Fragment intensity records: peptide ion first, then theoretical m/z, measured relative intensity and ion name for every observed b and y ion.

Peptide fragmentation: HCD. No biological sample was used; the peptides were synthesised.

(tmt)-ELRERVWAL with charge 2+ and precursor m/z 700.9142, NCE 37
132.102 8 y1+
203.139 11 y2+
359.213 36 b1+
457.274 52 b5++
465.269 21 y7++
472.297 10 b2+
506.809 14 b6++
521.811 100 y8++
599.848 32 b7++
628.398 13 b3+
635.367 46 b8++
757.441 14 b4+
773.430 15 y6+
929.532 6 y7+
1042.616 14 y8+

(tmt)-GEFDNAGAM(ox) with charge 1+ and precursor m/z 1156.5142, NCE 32
166.053 3 y1+
237.090 1 y2+
287.192 5 b1+
294.112 2 y3+
416.234 26 b2+
563.303 17 b3+
678.330 100 b4+
792.373 62 b5+
863.410 44 b6+
920.431 45 b7+
991.468 40 b8+

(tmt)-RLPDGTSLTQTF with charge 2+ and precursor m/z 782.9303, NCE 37
166.086 65 y1+
267.134 41 y2+
386.271 37 b1+
435.256 11 b6++
478.772 54 b7++
499.355 13 b2+
535.314 52 b8++
585.838 57 b9++
649.867 87 b10++
711.435 100 b4+
869.504 11 b6+
956.536 43 b7+
1069.620 31 b8+
1170.668 35 b9+
1298.727 19 b10+

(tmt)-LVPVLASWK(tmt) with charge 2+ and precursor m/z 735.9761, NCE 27
343.254 25 b1+
376.276 7 y1+
442.323 100 b2+
515.318 3 y7++
539.375 1 b3+
562.355 4 y2+
564.853 4 y8++
638.444 5 b4+
649.387 8 y3+
720.424 10 y4+
751.528 6 b5+
822.565 5 b6+
833.508 5 y5+
909.597 2 b7+
932.577 2 y6+
1029.629 64 y7+
1128.698 10 y8+

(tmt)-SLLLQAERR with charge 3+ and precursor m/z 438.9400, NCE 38
166.114 48 y2++
175.119 52 y1+
230.635 1 y3++
266.154 5 y4++
317.202 23 b1+
330.183 6 y5++
331.220 10 y2+
386.725 8 y6++
430.286 100 b2+
460.263 3 y3+
499.809 6 y8++
531.300 10 y4+
543.370 96 b3+
570.851 8 b8++
656.454 23 b4+
659.358 7 y5+
772.442 4 y6+
784.513 6 b5+
855.550 3 b6+
984.593 4 b7+

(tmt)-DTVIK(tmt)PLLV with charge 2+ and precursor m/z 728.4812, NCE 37
231.170 9 y2+
344.254 1 y3+
345.197 38 b1+
441.307 9 y4+
446.245 26 b2+
508.331 100 b5++
545.313 38 b3+
556.858 13 b6++
613.400 81 b7++
658.397 32 b4+
669.942 51 b8++
798.565 16 y5+
911.649 7 y6+
1010.718 3 y7+
1015.655 5 b5+
1111.765 5 y8+

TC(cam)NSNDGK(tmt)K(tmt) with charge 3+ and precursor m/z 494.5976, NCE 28
262.086 23 b2+
367.270 3 y2++
376.129 2 b3+
376.276 5 y1+
395.781 19 y3++
453.295 12 y4++
463.161 2 b4+
510.316 18 y5++
553.832 31 y6++
610.854 100 y7++
690.869 3 y8++

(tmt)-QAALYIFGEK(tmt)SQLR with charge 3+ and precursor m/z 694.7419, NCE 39
120.081 35 immonium F
175.119 86 y1+
288.203 11 y2+
358.229 83 b1+
416.262 8 y3+
429.266 46 b2+
430.779 33 y5++
495.301 4 y6++
500.303 69 b3+
503.294 12 y4+
523.811 17 y7++
597.346 21 y8++
613.387 100 b4+
653.888 13 y9++
735.419 12 y10++
776.450 61 b5+
790.466 10 b10++
791.961 10 y11++
827.480 11 y12++
833.982 4 b11++
860.552 6 y5+
862.998 23 y13++
889.534 22 b6+
898.011 9 b12++
954.553 17 b13++
989.594 3 y6+
1036.603 6 b7+
1046.616 16 y7+
1093.624 2 b8+
1193.684 16 y8+
1222.667 2 b9+
1306.768 6 y9+
1469.831 2 y10+

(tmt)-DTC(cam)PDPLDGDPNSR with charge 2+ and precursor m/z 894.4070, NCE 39
175.119 7 y1+
262.151 3 y2+
345.197 15 b1+
446.245 8 b2+
473.247 100 y4+
588.274 1 y5+
606.275 9 b3+
645.295 9 y6+
818.355 19 b5+
970.459 11 y9+
1143.519 2 b8+
1315.567 2 b10+

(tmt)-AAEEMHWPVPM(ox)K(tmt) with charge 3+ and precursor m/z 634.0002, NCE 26
310.686 33 y3++
376.276 10 y1+
408.746 10 y5++
449.718 100 b6++
501.786 24 y6++
542.758 86 b7++
591.284 29 b8++
620.364 62 y3+
630.330 10 b4+
635.836 5 y8++
640.818 48 b9++
719.432 5 y4+
761.370 24 b5+
816.485 71 y5+
898.429 33 b6+
1002.564 5 y6+
1084.508 10 b7+